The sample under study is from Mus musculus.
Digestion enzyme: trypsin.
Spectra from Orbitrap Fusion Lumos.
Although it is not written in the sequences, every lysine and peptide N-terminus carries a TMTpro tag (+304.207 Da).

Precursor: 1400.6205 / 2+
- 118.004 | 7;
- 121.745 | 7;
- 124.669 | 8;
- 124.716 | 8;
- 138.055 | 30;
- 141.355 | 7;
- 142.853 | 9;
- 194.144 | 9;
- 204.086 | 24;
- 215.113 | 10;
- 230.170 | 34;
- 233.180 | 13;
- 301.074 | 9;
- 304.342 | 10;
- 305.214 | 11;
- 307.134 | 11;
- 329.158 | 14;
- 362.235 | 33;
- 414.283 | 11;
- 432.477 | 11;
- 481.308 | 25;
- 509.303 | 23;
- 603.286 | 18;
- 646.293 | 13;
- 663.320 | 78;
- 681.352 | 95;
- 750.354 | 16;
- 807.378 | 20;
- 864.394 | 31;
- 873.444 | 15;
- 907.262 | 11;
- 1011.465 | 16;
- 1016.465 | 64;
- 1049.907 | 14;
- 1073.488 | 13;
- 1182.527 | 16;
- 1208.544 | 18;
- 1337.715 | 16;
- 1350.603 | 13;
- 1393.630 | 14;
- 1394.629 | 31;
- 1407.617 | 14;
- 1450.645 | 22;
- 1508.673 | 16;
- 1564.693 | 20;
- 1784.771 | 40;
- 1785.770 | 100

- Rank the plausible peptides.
  GFGDGYN(+0.98)GYGGGPGGGNFGGSPGYGGGR
Certainty: near certain, 99%

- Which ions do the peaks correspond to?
  663.320 y7+ | 750.354 y8+ +S | 807.378 y9+ +G | 864.394 y10+ +G | 1011.465 y11+ +F | 1182.527 y13+ +GN | 1393.630 y16+ +PGG | 1450.645 y17+ +G | 1564.693 y19+ +GG | 1784.771 y21+ +GY | 362.235 b1+ +G | 509.303 b2+ +F | 681.352 b4+ +GD | 1016.465 b7+ +GYN(+0.98) | 1073.488 b8+ +G | 1350.603 b11+ +YGG | 1407.617 b12+ +G | 215.113 y2-NH3+ | 329.158 y4-NH3+ | 646.293 y7-NH3+ | 481.308 a2+ | 305.214 whole tag

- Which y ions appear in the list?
  y7, y8, y9, y10, y11, y13, y16, y17, y19 and y21.